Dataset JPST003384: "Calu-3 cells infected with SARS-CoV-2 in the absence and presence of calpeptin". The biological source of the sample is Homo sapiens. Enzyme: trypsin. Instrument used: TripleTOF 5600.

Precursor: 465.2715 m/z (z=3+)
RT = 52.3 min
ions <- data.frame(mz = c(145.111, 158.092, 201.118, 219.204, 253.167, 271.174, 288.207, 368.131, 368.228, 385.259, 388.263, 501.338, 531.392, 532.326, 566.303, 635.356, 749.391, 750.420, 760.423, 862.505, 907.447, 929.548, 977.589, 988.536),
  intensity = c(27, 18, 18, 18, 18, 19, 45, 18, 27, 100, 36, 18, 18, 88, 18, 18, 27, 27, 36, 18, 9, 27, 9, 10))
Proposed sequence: (itraq8)-TLDDLFPLR 99%
Molecular formula: C57[13C]7H104N15[15N]O18
Mass error: +0.5 ppm
Matched intensity: 58%
Protein: 5'-3' exoribonuclease 1 (XRN1, Q8IZH2)
Measured neutral mass: 1392.793 Da
Residues whose order the peaks leave open: L2-D3, L8-R9
What each peak is:
y_1-NH3: 158.092
y_2-NH3: 271.174
y_2: 288.207
y_3-NH3: 368.228
y_3: 385.259
b_2-H2O: 501.338
y_4: 532.326
b_4: 749.391
y_6: 760.423
y_8: 988.536